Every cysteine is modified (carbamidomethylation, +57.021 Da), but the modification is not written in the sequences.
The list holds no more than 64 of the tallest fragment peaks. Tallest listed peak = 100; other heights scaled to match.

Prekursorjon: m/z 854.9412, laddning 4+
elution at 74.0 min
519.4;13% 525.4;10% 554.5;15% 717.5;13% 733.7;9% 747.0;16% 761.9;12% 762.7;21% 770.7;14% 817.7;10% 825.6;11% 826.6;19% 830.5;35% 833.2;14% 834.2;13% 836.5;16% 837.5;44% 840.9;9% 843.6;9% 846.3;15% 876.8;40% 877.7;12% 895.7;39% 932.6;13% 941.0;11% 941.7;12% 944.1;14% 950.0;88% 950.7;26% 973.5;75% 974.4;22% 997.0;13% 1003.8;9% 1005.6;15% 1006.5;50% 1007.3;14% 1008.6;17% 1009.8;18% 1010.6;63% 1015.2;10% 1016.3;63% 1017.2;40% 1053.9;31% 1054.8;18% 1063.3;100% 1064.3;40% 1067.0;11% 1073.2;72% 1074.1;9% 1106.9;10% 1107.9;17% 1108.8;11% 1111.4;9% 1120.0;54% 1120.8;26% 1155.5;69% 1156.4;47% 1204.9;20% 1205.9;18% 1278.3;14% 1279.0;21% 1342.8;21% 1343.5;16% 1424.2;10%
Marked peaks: 761.9 (y14^2+); 826.6 (y15^2+ +Q(+0.98)); 941.7 (y17^2+ +ET); 1006.5 (y18^2+ +E); 1063.3 (y19^2+ +D); 1120.0 (y20^2+ +L); 1155.5 (y21^2+ +A); 1279.0 (y23^2+ +FV); 1342.8 (y25^2+ +GA); 895.7 (y25^3+); 1424.2 (y26^2+ +Y); 950.0 (y26^3+); 973.5 (y27^3+ +A); 1016.3 (y28^3+ +Q); 1053.9 (y29^3+ +L); 1073.2 (y30^3+ +G); 1008.6 (b10); 833.2 (b16^2+); 876.8 (y16^2+ or y24^3+)
Peptide matches: {"VTGLQAYGAFVALDEETQ(+0.98)GLVHISEVTHGFVK": "80%", "VTGLQAYGAFVALDEETQGLVHISEVTHGFVK with an M+1 precursor": "5%"}
Species: Bacillus subtilis | Precursor neutral mass: 3415.736 Da

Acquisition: The sample under study is from Bacillus subtilis subsp. subtilis str. 168. Experimental condition: strain: 168 trp+; material: cells (intracellular proteins); extract: Lys-C digest; method: LTQ Orbitrap Elite, CID. Peptides were fragmented with CID. The fragment scans are low resolution (about ±0.5 m/z).